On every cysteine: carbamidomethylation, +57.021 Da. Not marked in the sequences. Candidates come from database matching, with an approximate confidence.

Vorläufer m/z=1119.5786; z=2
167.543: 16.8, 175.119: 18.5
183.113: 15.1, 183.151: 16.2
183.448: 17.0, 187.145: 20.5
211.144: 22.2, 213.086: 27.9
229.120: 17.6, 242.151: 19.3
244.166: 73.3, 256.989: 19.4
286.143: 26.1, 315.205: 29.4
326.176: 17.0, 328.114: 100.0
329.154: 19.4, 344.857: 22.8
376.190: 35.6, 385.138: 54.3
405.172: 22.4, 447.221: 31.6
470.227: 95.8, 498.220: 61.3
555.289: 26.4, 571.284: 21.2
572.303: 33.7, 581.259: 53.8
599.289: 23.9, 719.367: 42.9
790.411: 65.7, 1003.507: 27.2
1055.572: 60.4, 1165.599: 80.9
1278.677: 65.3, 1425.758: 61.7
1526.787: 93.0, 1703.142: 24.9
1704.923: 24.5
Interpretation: LTPDDGLTFIDFIAFQEAPK (prob. 0.90)
Modifications: none
Formula: C105H156N22O32
Calculated mass: 2237.1256 Da
Precursor error: +7.6 ppm
Explained intensity: 65%
Bond coverage: 9 of 19
Neutral mass: 2237.143 Da
Labelled peaks:
m/z 187.145: a2
m/z 213.086: PD internal
m/z 229.120: ID internal
m/z 244.166: y2
m/z 315.205: y3
m/z 328.114: PDD internal
m/z 376.190: FID internal
m/z 385.138: PDDG internal
m/z 447.221: DFIA internal
m/z 498.220: PDDGL internal
m/z 572.303: y5
m/z 581.259: b6-H2O
m/z 719.367: y6
m/z 790.411: y7
m/z 1003.507: y18-H2O^2
m/z 1165.599: y10
m/z 1278.677: y11
m/z 1425.758: y12
m/z 1526.787: y13

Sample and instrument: The digestion used trypsin. Instrument | Orbitrap Fusion Lumos.